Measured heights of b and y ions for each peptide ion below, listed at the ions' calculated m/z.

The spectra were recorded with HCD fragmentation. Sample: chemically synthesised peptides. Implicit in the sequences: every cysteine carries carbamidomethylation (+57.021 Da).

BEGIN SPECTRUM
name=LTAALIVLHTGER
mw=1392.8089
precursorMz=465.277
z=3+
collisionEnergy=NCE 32
    m/z (Th)          int          ion
     811.442          100           y7
     712.374           75           y6
     599.290           70           y5
     924.526           44           y8
     462.767           32         y8++
     215.139           30           b2
     462.231           28           y4
     590.346           25        y11++
     406.225           24         y7++
     519.309           23         y9++
     554.827           22        y10++
     300.148           16         y5++
     175.119           15           y1
     357.213           13           b4
     361.183           11           y3
     640.870           10        y12++
     356.690           10         y6++
    1037.610           10           y9
     470.297            5           b5
    1108.647            4          y10
     286.176            3           b3
END SPECTRUM

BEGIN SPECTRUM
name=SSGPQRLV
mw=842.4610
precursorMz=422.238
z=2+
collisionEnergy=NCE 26
    m/z (Th)          int          ion
     669.404          100           y6
     306.695           82         y5++
     335.206           79         y6++
     612.383           46           y5
     175.071           29           b2
     515.330           26           y4
     378.722           19         y7++
     387.271           18           y3
     118.086            8           y1
     756.436            7           y7
     726.389            6           b7
     231.170            4           y2
     363.698            4         b7++
     613.305            4           b6
     307.156            4         b6++
     232.093            2           b3
     457.204            1           b5
     329.146            1           b4
     258.169            1         y4++
END SPECTRUM

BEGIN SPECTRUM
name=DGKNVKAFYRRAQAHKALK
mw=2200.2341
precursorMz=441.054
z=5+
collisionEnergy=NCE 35
    m/z (Th)          int          ion
     147.113          100           y1
     563.334           47       y14+++
     520.635           47       y13+++
     260.197           34           y2
     331.234           31           y3
     634.371           30       y16+++
     642.357           29           b6
     624.343           21       b16+++
     415.194           21           b4
     581.645           16       b15+++
     596.357           15       y15+++
     514.262           12           b5
     301.151           11           b3
     648.022            9       b17+++
     230.168            9         y4++
     459.329            8           y4
     173.056            6           b2
     713.394            5           b7
     780.450            5        y13++
     496.956            4       y12+++
     671.397            4        y11++
     535.958            4       b14+++
     511.815            3         y9++
     298.698            2         y5++
     357.201            1         b7++
END SPECTRUM

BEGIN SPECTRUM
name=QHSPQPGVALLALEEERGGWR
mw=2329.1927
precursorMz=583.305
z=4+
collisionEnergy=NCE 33
    m/z (Th)          int          ion
     658.341          100        y11++
     750.402           90        y13++
     601.799           90        y10++
     714.883           58        y12++
     566.281           32         y9++
     876.973           26        y16++
     416.209           22         b8++
     799.936           22        y14++
     578.268           21           b5
     451.728           21         b9++
     828.447           21        y15++
     366.675           14         b7++
     509.739           13         y8++
     732.342           13           b7
     584.985           12       y16+++
     902.448           10           b9
     353.157            9           b3
     175.119            8           y1
     380.696            7         y6++
     289.638            7         b5++
     266.125            6           b2
     445.217            6         y7++
     508.270            6        b10++
     450.210            6           b4
     831.411            5           b8
     475.241            4           y4
    1015.532            4          b10
     338.164            3         b6++
     631.342            3           y5
     316.175            3         y5++
     760.385            3           y6
     361.198            2           y2
     564.812            2        b11++
     225.608            1         b4++
END SPECTRUM

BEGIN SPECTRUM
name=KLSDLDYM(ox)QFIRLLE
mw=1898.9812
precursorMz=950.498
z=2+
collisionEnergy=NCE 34
    m/z (Th)          int          ion
     530.330          100           y4
     444.245           82           b4
     672.356           72           b6
     242.186           62           b2
     790.482           54           y6
     643.414           46           y5
    1228.639           38           y9
     557.329           37           b5
     329.218           37           b3
     763.887           36        b12++
    1065.576           27           y8
    1343.666           27          y10
     820.429           24        b13++
     876.971           21        b14++
     835.420           19           b7
     261.145           14           y2
     148.060           10           y1
    1456.750            8          y11
    1110.514            7           b9
    1257.582            7          b10
     982.455            5           b8
     555.760            5         b9++
    1370.666            3          b11
     629.295            3        b10++
     374.229            2           y3
END SPECTRUM

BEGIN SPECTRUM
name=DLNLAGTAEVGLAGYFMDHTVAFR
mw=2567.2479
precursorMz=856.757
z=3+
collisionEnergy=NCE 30
    m/z (Th)          int          ion
     343.161          100           b3
     229.118           48           b2
    1343.620           39          y11
     730.399           36           y6
    1414.657           32          y12
    1123.535           32           y9
     792.885           30        y14++
     456.245           27           b4
     175.119           24           y1
     976.467           21           y8
     393.224           21           y3
    1584.763           19          y14
    1021.494           19        y19++
     842.419           17        y15++
     845.426           10           y7
     707.832           10        y12++
    1057.012            8        y20++
    1286.599            7          y10
     527.282            7           b5
     942.459            6        y17++
    1113.554            6        y21++
     593.341            6           y5
END SPECTRUM

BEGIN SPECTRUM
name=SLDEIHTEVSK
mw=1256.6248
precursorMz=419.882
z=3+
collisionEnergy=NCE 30
    m/z (Th)          int          ion
     529.262          100         y9++
     700.362           26           y6
     563.304           20           y5
     201.123           17           b2
     350.685           16         y6++
     407.227           16         y7++
     147.113           16           y1
     234.145           14           y2
     585.804           10        y10++
     813.446            6           y7
     471.748            6         y8++
     333.213            4           y3
     462.256            4           y4
     556.267            2        b10++
END SPECTRUM

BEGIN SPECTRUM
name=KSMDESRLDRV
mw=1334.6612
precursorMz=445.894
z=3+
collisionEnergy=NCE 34
    m/z (Th)          int          ion
     604.290          100        y10++
     560.774           20         y9++
     437.741           19         y7++
     373.219           16         y6++
     274.187           10           y2
     495.254            8         y8++
     118.086            7           y1
     502.298            4           y4
     389.214            3           y3
     531.748            2         b9++
     195.111            1         y3++
     462.202            1           b4
     329.703            1         y5++
END SPECTRUM

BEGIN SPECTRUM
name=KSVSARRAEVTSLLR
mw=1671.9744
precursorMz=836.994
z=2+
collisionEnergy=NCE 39
    m/z (Th)          int          ion
     175.119          100           y1
     888.515           21           y8
     688.435           16           y6
     749.939           10        b14++
     693.397           10        b13++
     629.373           10           b6
     679.897            8        y12++
     288.203            8           y2
     493.281            8         b9++
     589.367            7           y5
     636.855            7        b12++
     488.319            6           y4
     817.478            5           y7
     216.134            5           b2
     785.474            5           b7
     315.203            5           b3
     401.287            4           y3
    1044.616            4           y9
    1498.870            4          b14
     985.554            4           b9
     729.431            3        y13++
     522.812            3         y9++
     473.272            3           b5
     393.241            2         b7++
END SPECTRUM

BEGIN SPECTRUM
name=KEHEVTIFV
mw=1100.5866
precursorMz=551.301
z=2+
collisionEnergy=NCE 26
    m/z (Th)          int          ion
     265.155          100           y2
     837.446           96           b7
     492.761           82         b8++
     118.086           72           y1
     419.227           41         b7++
     724.362           25           b6
     623.315           15           b5
     362.685            9         b6++
     524.246            5           b4
END SPECTRUM

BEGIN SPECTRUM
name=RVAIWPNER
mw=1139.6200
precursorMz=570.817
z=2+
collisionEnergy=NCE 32
    m/z (Th)          int          ion
     175.119          100           y1
     626.377           93           b5
     984.526           52           y8
     885.458           44           y7
     966.516           40           b8
     440.298           36           b4
     515.257           29           y4
     701.337           25           y5
     837.473           17           b7
     814.421           14           y6
     304.162            7           y2
     327.214            5           b3
     256.177            5           b2
     313.692            4         b5++
     723.430            2           b6
     483.761            2         b8++
     419.240            1         b7++
     351.172            1         y5++
     418.204            1           y3
END SPECTRUM